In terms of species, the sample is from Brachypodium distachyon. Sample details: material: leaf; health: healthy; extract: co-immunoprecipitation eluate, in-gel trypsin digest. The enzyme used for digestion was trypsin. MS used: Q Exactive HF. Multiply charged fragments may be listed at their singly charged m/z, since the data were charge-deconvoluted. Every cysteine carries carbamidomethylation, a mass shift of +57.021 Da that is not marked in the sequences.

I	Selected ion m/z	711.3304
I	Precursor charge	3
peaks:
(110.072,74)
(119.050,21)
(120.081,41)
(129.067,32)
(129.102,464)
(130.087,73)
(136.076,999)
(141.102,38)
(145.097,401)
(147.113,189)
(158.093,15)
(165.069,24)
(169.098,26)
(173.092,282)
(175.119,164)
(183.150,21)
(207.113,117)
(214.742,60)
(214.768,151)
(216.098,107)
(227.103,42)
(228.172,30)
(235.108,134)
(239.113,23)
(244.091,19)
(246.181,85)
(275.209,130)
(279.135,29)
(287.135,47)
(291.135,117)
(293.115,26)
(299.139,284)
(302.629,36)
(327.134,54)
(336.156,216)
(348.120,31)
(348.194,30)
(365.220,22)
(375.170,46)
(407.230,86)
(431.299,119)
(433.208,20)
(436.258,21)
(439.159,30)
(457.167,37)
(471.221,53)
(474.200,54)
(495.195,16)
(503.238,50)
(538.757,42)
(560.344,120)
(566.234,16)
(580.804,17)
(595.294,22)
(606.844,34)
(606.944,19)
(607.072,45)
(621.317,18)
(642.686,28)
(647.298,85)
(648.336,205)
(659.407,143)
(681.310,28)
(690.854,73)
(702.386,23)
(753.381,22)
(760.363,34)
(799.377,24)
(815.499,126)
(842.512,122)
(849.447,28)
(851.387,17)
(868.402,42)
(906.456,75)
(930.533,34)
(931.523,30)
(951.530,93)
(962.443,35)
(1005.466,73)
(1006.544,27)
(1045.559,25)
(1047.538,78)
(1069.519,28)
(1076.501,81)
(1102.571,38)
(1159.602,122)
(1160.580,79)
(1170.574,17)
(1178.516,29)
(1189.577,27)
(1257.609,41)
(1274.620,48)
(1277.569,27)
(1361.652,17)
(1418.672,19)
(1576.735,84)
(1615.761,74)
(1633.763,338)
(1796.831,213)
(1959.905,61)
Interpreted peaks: y1 at 147.113; y2 at 275.209; y4 at 431.299; y5 at 560.344; y6 at 659.407; y8 at 815.499; y9 at 930.533; y10 at 1045.559; y11 at 1102.571; y12 at 1159.602; y13 at 1274.620; y14 at 1361.652; y15 at 1418.672; y16^2+ at 760.363; y17 at 1576.735; y18 at 1633.763; y19 at 1796.831; y20 at 1959.905; b2 at 173.092; b3 at 336.156; y1-18 at 129.102; y1-17 at 130.087; y13-17 at 1257.609; y18-18 at 1615.761; a2 at 145.097; int(AY-28) at 207.113; int(GGT) at 216.098; int(VK) at 228.172; int(AY) at 235.108; int(YY-28) at 299.139; int(YY) at 327.134; imm Y at 136.076
Ranking:
1) TAYYGGTGSDGGDDGVVEGVKK (firm, 99%)
Modifications: none
Molecular formula: C90H138N24O36
Precursor mass error: -0.6 ppm
Explained intensity: 62%
Bond coverage: 18 of 21
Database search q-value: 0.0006
Protein match: Uncharacterized protein (LOC100827723, I1IQE0)
Position in protein: 102-123
Taxon: Brachypodium distachyon
Precursor neutral mass: 2130.969 Da